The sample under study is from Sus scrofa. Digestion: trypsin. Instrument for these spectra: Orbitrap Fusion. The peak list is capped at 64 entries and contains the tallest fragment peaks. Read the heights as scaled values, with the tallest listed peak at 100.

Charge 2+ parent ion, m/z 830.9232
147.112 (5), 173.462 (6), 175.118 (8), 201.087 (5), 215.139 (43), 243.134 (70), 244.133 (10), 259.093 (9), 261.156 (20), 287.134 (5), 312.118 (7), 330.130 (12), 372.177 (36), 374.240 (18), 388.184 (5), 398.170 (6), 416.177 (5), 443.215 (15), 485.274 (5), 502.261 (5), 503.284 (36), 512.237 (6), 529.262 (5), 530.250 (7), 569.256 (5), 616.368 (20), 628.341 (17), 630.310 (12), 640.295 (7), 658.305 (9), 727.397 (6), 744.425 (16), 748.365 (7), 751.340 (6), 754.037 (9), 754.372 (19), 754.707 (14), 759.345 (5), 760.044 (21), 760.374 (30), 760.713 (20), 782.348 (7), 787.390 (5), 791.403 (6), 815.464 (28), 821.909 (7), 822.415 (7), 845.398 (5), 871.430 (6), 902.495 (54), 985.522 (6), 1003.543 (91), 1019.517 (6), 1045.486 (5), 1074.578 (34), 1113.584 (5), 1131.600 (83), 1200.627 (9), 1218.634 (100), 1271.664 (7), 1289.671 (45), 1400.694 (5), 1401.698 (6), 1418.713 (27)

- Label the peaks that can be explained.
  1218.634 y(12), 1003.543 y(9), 1131.600 y(11), 243.134 b(2), 902.495 y(8), 1289.671 y(13), 215.139 a(2), 503.284 y(4), 372.177 b(3), 1074.578 y(10), 815.464 y(7), 1418.713 y(14), 261.156 y(2), 616.368 y(5), 374.240 y(3), 744.425 y(6), 443.215 b(4), 330.130 int. EEA, 630.310 a(7), 244.133 y(2)-NH3, 1200.627 y(12)-H2O, 259.093 int. EE, 658.305 b(7), 312.118 int. EEA-H2O, 822.415 p-NH3++, 640.295 b(7)-H2O, 1271.664 y(13)-H2O, 530.250 b(5), 727.397 y(6)-NH3, 1401.698 y(14)-NH3, 512.237 b(5)-H2O, 1113.584 y(11)-H2O, 485.274 y(4)-H2O, 1400.694 b(14), 147.112 y(1), 201.087 int. EA, 569.256 b(6)-H2O, 388.184 int. TSAQ, 287.134 int. SAQ, 759.345 b(8), 1045.486 b(11)

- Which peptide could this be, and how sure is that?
  LEEASGATSAQIELNK (confidence 0.99)

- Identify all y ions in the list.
  y1, y2, y3, y4, y5, y6, y7, y8, y9, y10, y11, y12, y13 and y14.

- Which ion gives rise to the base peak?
  That's y(12) at m/z 1218.634, in other words the last 12 residues (SGATSAQIELNK), charge 1+.